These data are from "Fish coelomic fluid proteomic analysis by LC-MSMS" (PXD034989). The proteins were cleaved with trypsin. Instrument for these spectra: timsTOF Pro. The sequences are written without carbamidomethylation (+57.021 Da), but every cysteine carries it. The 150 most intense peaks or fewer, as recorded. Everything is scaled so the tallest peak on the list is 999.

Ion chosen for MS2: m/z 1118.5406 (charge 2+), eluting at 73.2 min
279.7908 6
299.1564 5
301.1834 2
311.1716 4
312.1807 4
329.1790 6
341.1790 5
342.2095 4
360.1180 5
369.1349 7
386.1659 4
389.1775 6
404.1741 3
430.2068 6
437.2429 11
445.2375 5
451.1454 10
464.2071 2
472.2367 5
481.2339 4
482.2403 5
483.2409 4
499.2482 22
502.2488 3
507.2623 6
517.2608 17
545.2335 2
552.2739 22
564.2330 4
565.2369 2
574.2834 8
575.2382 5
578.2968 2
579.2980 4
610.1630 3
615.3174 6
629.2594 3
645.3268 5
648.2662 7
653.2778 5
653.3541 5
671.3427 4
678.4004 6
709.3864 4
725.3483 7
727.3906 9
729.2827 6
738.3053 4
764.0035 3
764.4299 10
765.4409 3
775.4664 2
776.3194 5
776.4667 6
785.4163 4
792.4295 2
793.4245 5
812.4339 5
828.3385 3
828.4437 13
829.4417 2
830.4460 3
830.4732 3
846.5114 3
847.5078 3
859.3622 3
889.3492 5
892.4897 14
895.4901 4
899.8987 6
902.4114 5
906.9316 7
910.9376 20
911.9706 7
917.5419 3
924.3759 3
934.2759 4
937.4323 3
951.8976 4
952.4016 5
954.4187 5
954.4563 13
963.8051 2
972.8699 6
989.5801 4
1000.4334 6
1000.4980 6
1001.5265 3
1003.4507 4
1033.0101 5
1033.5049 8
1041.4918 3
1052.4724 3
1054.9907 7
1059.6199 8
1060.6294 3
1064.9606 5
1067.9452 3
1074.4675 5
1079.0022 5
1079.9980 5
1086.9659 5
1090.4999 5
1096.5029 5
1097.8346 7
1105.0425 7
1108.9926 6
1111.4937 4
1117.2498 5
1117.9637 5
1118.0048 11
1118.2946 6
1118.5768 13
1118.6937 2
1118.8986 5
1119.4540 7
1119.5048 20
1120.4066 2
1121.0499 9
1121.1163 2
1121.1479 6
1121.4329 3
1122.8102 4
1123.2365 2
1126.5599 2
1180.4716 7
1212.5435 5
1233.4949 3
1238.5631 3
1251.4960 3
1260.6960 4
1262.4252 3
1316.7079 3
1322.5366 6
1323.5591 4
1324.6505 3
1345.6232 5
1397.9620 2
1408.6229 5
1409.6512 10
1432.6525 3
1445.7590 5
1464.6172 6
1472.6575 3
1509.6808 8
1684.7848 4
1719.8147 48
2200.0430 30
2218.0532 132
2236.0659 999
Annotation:
2236.0659 → parent
1719.8147 → y15
552.2739 → y4
499.2482 → b6-H2O
910.9376 → y16^2
517.2608 → b6
892.4897 → y7
954.4563 → y17^2
828.4437 → b9
437.2429 → y3
764.4299 → y6
727.3906 → b8
1509.6808 → y13
1000.4980 → b11
329.1790 → b4
1408.6229 → y12
902.4114 → y16-NH3^2
1212.5435 → b13-NH3
1684.7848 → b17
311.1716 → b4-H2O
709.3864 → b8-H2O
1472.6575 → b15
829.4417 → b9 M+1
Match: GGTISTPLTGDDNDQLVDYVR
Assignment confidence: strong, 90%
Formula: C94H150N26O37 | Calculated mass: 2235.0655 Da | Precursor mass error: +0.5 ppm | Neutral mass: 2235.067 Da